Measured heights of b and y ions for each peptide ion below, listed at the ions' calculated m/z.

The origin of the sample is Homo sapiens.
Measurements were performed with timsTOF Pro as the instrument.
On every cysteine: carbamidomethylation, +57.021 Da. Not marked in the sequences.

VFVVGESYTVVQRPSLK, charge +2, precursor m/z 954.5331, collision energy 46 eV
```
[247.144,1.00] b(2)
[346.213,0.46] b(3)
[444.282,0.31] y(4)
[445.281,0.50] b(4)
[502.302,0.55] b(5)
[600.383,0.68] y(5)
[631.345,0.20] b(6)
[718.377,0.21] b(7)
[728.441,0.80] y(6)
[827.510,0.42] y(7)
[926.578,0.10] y(8)
[982.488,0.32] b(9)
[1027.626,0.37] y(9)
[1081.556,0.20] b(10)
[1190.689,0.17] y(10)
[1277.721,0.08] y(11)
[1463.785,0.08] y(13)
[1464.785,0.21] b(13)
```

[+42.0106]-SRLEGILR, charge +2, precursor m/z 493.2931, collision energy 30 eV
```
[286.151,0.18] b(2)
[288.203,0.28] y(2)
[399.235,0.27] b(3)
[401.287,0.48] y(3)
[528.278,1.00] b(4)
[585.299,0.54] b(5)
[587.351,0.65] y(5)
[698.383,0.57] b(6)
[700.435,0.86] y(6)
[811.467,0.54] b(7)
```

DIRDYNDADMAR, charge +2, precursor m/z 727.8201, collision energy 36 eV
```
[377.197,0.49] y(3)
[500.246,0.56] b(4)
[563.261,0.29] y(5)
[892.380,1.00] b(7)
[963.417,0.37] b(8)
[1070.421,0.22] y(9)
[1078.444,0.10] b(9)
[1209.484,0.10] b(10)
[1226.522,0.11] y(10)
[1280.521,0.10] b(11)
```

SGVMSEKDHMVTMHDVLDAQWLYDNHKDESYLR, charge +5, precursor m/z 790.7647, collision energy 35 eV
```
[244.129,0.30] b(3)
[375.170,0.27] b(4)
[451.266,0.15] y(3)
[486.216,0.26] b(9)^2
[524.265,0.36] y(8)^2
[538.298,0.14] y(4)
[551.736,0.33] b(10)^2
[581.286,0.34] y(9)^2
[591.244,0.10] b(6)
[601.271,0.16] b(11)^2
[638.799,0.21] y(10)^2
[651.794,0.37] b(12)^2
[667.341,0.23] y(5)
[717.315,0.13] b(13)^2
[719.339,0.24] b(7)
[720.331,1.00] y(11)^2
[776.873,0.52] y(12)^2
[782.368,0.30] y(6)
[785.844,0.15] b(14)^2
[834.366,0.20] b(8)
[843.358,0.26] b(15)^2
[869.913,0.59] y(13)^2
[892.892,0.13] b(16)^2
[910.463,0.34] y(7)
[933.942,0.18] y(14)^2
[949.434,0.07] b(17)^2
[969.461,0.27] y(15)^2
[971.425,0.28] b(9)
[1006.947,0.80] b(18)^2
[1026.974,0.19] y(16)^2
[1042.466,0.28] b(19)^2
[1047.522,0.15] y(8)
[1083.516,0.81] y(17)^2
[1106.495,0.31] b(20)^2
[1190.564,0.42] y(19)^2
[1201.534,0.43] b(11)
```

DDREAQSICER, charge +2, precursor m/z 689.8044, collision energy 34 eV
```
[304.162,0.82] y(2)
[464.192,0.43] y(3)
[516.205,0.39] b(4)
[577.276,0.29] y(4)
[587.242,0.28] b(5)
[664.308,0.62] y(5)
[715.301,0.78] b(6)
[792.367,0.57] y(6)
[802.333,0.29] b(7)
[863.404,0.64] y(7)
[992.447,0.55] y(8)
[1075.447,1.00] b(9)
```

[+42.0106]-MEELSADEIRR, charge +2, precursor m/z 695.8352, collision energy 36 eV
```
[303.101,1.00] b(2)
[432.144,0.67] b(3)
[444.304,0.67] y(3)
[545.228,0.74] b(4)
[573.347,0.43] y(4)
[632.260,0.40] b(5)
[688.374,0.74] y(5)
[759.411,0.29] y(6)
[846.443,0.60] y(7)
[959.527,0.63] y(8)
[1088.569,0.66] y(9)
[1217.612,0.61] y(10)
```

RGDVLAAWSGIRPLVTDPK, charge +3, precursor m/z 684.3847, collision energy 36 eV
```
[244.166,0.30] y(2)
[329.157,0.11] b(3)
[359.193,0.05] y(3)
[428.225,0.04] b(4)
[435.235,0.05] b(8)^2
[460.240,0.02] y(4)
[507.262,0.02] b(10)^2
[541.309,0.04] b(5)
[559.309,0.02] y(5)
[591.846,0.08] y(11)^2
[612.346,0.04] b(6)
[641.854,0.09] b(12)^2
[672.393,0.02] y(6)
[683.383,0.11] b(7)
[684.885,0.05] y(12)^2
[720.404,0.04] y(13)^2
[746.923,0.05] b(14)^2
[769.445,0.02] y(7)
[796.457,0.04] b(15)^2
[846.981,0.09] b(16)^2
[861.999,0.04] y(16)^2
[869.463,0.05] b(8)
[904.494,1.00] b(17)^2
[919.512,0.07] y(17)^2
[953.021,0.01] b(18)^2
[956.495,0.01] b(9)
[1013.516,0.06] b(10)
[1038.631,0.01] y(9)
[1126.600,0.03] b(11)
[1182.684,0.03] y(11)
```

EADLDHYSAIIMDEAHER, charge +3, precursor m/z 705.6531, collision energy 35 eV
```
[304.162,0.13] y(2)
[316.114,0.35] b(3)
[441.220,0.65] y(3)
[444.187,0.82] y(7)^2
[500.729,0.58] y(8)^2
[512.258,0.58] y(4)
[544.225,0.13] b(5)
[557.271,0.51] y(9)^2
[558.254,0.12] b(10)^2
[592.790,0.83] y(10)^2
[614.796,0.10] b(11)^2
[641.300,1.00] y(5)
[680.316,0.25] b(12)^2
[681.284,0.41] b(6)
[756.327,0.49] y(6)
[802.351,0.40] b(14)^2
[843.881,0.56] y(14)^2
[844.347,0.25] b(7)
[887.368,0.80] y(7)
[931.379,0.11] b(8)
[957.936,0.37] y(16)^2
[993.455,0.42] y(17)^2
[1000.452,0.40] y(8)
[1002.416,0.51] b(9)
[1115.500,0.30] b(10)
[1184.573,0.10] y(10)
```

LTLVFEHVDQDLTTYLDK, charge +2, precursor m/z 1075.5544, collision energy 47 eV
```
[328.223,0.56] b(3)
[375.224,0.54] y(3)
[427.292,0.89] b(4)
[538.287,0.61] y(4)
[639.335,0.12] y(5)
[703.403,0.32] b(6)
[740.383,0.34] y(6)
[840.461,1.00] b(7)
[939.530,0.79] b(8)
[968.494,0.56] y(8)
[1054.557,0.29] b(9)
[1576.749,0.24] y(13)
```

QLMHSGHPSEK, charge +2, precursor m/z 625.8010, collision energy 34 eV
```
[242.150,1.00] b(2)
[363.187,0.27] y(3)
[460.240,0.88] y(4)
[597.281,0.31] b(5)
[597.299,0.47] y(5)
[654.321,0.73] y(6)
[741.353,0.69] y(7)
[791.362,0.52] b(7)
[878.411,0.19] y(8)
[1009.452,0.57] y(9)
```

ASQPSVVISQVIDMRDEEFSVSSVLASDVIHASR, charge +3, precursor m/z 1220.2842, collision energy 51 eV
```
[262.151,0.19] y(2)
[470.247,0.19] y(4)
[534.793,0.48] y(10)^2
[583.331,0.55] y(5)
[682.399,0.33] y(6)
[764.410,0.87] y(15)^2
[782.441,0.61] b(8)
[869.473,0.85] b(9)
[884.458,0.63] y(8)
[955.496,0.60] y(9)
[997.531,0.90] b(10)
[1068.580,0.18] y(10)
[1102.551,1.00] y(20)^2
[1168.071,0.88] y(21)^2
[1225.584,0.61] y(22)^2
[1246.602,0.94] b(23)^2
[1388.197,0.55] b(26)^2
[1439.206,0.73] y(26)^2
[1495.748,0.31] y(27)^2
```

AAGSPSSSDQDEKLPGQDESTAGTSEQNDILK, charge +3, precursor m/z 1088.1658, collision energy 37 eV
```
[200.103,1.00] b(3)
[260.197,0.17] y(2)
[287.135,0.39] b(4)
[373.281,0.16] y(3)
[558.252,0.80] b(7)
[602.351,0.32] y(5)
[645.284,0.30] b(8)
[687.313,0.43] b(14)^2
[730.409,0.57] y(6)
[760.311,0.45] b(9)
[764.350,0.14] b(16)^2
[885.892,0.68] b(18)^2
[888.369,0.16] b(10)
[945.440,0.77] y(18)^2
[950.414,0.78] b(19)^2
[993.930,0.39] b(20)^2
[1003.396,0.65] b(11)
[1044.454,0.71] b(21)^2
[1047.532,0.43] y(9)
[1066.029,0.96] y(20)^2
[1079.972,0.35] b(22)^2
[1104.553,0.38] y(10)
[1108.483,0.30] b(23)^2
[1130.551,0.81] y(21)^2
[1132.439,0.19] b(12)
[1175.590,0.14] y(11)
[1188.064,0.87] y(22)^2
[1260.534,0.32] b(13)
[1373.618,0.16] b(14)
[1396.639,0.16] y(26)^2
[1440.155,0.68] y(27)^2
[1488.681,0.14] y(28)^2
```

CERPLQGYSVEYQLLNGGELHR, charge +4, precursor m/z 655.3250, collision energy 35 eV
```
[272.121,0.21] b(4)^2
[290.081,0.12] b(2)
[306.167,0.14] y(5)^2
[312.178,0.20] y(2)
[328.663,0.09] b(5)^2
[334.677,0.23] y(6)^2
[391.699,0.14] y(7)^2
[392.692,0.29] b(6)^2
[421.203,0.22] b(7)^2
[425.262,0.31] y(3)
[446.182,0.40] b(3)
[448.241,0.14] y(8)^2
[502.735,0.20] b(8)^2
[543.234,0.17] b(4)
[546.251,0.15] b(9)^2
[554.305,0.14] y(4)
[568.812,0.19] y(10)^2
[595.785,0.24] b(10)^2
[611.326,0.24] y(5)
[650.344,0.03] y(11)^2
[656.318,0.49] b(5)
[660.306,0.38] b(11)^2
[668.347,1.00] y(6)
[714.865,0.14] y(12)^2
[741.838,0.17] b(12)^2
[764.399,0.12] y(13)^2
[782.390,0.78] y(7)
[784.377,0.14] b(6)
[807.915,0.19] y(14)^2
[841.398,0.42] b(7)
[862.409,0.03] b(14)^2
[895.474,0.26] y(8)
[1004.462,0.27] b(8)
[1004.483,0.03] b(17)^2
[1008.559,0.19] y(9)
[1091.494,0.07] b(9)
[1136.617,0.10] y(10)
[1190.562,0.20] b(10)
[1319.605,0.14] b(11)
```

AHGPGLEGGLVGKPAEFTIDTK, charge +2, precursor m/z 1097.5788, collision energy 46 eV
```
[248.160,0.60] y(2)
[266.125,0.53] b(3)
[363.187,0.67] y(3)
[420.199,0.39] b(5)
[476.271,0.60] y(4)
[533.283,0.48] b(6)
[577.319,0.98] y(5)
[662.326,1.00] b(7)
[719.347,0.12] b(8)
[724.388,0.52] y(6)
[776.369,0.81] b(9)
[853.430,0.23] y(7)
[889.453,0.41] b(10)
[988.521,0.31] b(11)
[1021.520,0.22] y(9)
[1045.542,0.43] b(12)
[1149.615,0.13] y(10)
[1173.637,0.44] b(13)
[1206.636,0.57] y(11)
[1305.705,0.53] y(12)
[1470.770,0.43] b(16)
[1532.832,0.34] y(15)
```